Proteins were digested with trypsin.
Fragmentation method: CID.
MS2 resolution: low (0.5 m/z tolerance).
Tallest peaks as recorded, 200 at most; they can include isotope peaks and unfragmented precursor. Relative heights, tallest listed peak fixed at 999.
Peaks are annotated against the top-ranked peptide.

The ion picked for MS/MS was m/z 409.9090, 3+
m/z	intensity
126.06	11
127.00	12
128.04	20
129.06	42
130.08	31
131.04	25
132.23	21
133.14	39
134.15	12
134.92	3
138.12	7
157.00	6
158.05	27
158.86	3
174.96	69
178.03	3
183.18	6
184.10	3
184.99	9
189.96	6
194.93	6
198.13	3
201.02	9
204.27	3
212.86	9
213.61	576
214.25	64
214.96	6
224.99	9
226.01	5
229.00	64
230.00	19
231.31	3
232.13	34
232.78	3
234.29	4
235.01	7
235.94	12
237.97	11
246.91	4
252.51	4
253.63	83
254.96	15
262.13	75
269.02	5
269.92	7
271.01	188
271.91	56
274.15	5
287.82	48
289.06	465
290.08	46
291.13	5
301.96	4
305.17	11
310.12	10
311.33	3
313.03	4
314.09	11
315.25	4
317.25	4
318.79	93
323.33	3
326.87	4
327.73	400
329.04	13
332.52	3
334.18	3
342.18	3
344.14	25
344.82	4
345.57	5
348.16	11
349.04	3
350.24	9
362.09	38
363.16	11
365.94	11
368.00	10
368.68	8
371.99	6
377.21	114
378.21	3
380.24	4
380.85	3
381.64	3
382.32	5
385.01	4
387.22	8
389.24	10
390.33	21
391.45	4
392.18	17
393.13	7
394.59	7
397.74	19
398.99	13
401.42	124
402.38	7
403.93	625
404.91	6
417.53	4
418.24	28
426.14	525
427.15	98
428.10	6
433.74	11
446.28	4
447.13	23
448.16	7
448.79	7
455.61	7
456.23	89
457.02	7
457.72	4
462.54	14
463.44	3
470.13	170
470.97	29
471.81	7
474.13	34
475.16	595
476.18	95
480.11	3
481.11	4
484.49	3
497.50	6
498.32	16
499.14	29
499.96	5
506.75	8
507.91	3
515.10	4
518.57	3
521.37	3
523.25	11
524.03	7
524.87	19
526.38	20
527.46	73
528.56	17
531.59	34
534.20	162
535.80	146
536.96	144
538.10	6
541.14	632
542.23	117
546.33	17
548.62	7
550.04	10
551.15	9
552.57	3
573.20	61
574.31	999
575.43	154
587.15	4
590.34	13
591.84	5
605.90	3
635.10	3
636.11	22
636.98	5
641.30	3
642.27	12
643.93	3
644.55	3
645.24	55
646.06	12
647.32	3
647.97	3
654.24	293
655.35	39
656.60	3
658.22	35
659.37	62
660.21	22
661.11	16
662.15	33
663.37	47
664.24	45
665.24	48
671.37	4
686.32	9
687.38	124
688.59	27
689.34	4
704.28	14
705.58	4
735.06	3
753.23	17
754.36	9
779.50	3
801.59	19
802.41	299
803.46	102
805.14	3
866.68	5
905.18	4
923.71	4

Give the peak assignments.
y_1+ = 174.96; y_2+ = 232.13; y_3+ = 289.06; y_4+ = 426.14; y_4++ = 213.61; y_5+ = 541.14; y_5++ = 271.01; y_6+ = 654.24; y_6++ = 327.73; y_7++ = 377.21; b_1+ = 362.09; b_2+ = 475.16; b_3+ = 574.31; b_4+ = 687.38; b_4++ = 344.14; b_5+ = 802.41; b_6++ = 470.13; b_8++ = 527.46; y_1-NH3+ = 158.05; y_6-H2O++ = 318.79; precursor-H2O+++ = 403.93; b_1+ isotope = 363.16; y_4+ isotope = 427.15; b_2+ isotope = 476.18; y_5+ isotope = 542.23; b_3+ isotope = 575.43; y_6+ isotope = 655.35; b_5+ isotope = 803.46

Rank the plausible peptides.
[iTRAQ8plex]-GLVLDHGGR, 0.99

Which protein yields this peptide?
T-complex protein 1 subunit zeta (CCT6, P39079), residues 212 to 220.